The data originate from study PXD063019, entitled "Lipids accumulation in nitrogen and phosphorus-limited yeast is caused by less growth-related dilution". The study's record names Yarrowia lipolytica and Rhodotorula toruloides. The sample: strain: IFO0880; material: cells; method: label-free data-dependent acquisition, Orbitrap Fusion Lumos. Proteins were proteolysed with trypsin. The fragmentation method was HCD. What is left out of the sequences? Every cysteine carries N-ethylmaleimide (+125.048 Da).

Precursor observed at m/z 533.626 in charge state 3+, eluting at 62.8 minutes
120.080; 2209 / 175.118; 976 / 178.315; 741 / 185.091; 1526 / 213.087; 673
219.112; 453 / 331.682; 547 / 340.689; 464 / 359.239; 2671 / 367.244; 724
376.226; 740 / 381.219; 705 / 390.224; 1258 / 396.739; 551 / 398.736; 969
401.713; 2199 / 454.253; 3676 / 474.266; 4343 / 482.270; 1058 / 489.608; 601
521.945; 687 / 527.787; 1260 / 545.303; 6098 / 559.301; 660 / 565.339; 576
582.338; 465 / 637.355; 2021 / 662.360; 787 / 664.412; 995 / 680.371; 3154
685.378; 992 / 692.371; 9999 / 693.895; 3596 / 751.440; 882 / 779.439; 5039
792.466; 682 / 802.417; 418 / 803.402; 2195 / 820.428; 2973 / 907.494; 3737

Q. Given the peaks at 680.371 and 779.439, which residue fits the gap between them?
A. The gap equals 99.068 and corresponds to valine (V), which has a residue mass of 99.068.

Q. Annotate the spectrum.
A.
m/z 175.118: y1 +R
m/z 359.239: y3 +AI
m/z 474.266: y4 +D
m/z 545.303: y5 +A
m/z 692.371: y6 +F
m/z 820.428: y7 +Q
m/z 559.301: y10++ +PTV
m/z 637.355: y11++ +R
m/z 693.895: y12++ +L
m/z 213.087: b2 +DP
m/z 482.270: b4 +LR
m/z 680.371: b6 +PT
m/z 340.689: b6++
m/z 779.439: b7 +V
m/z 390.224: b7++
m/z 907.494: b8 +Q
m/z 454.253: b8++
m/z 527.787: b9++ +F
m/z 802.417: y7-H2O
m/z 803.402: y7-NH3
m/z 401.713: y7-H2O++
m/z 685.378: y12-NH3++
m/z 662.360: b6-H2O
m/z 331.682: b6-H2O++
m/z 381.219: b7-H2O++
m/z 185.091: a2
m/z 751.440: a7
m/z 219.112: internal FA
m/z 367.244: internal PLR
m/z 664.412: internal PLRPTV
m/z 120.080: immonium F

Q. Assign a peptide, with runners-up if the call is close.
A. DPLRPTVQFADAIR - high, 99%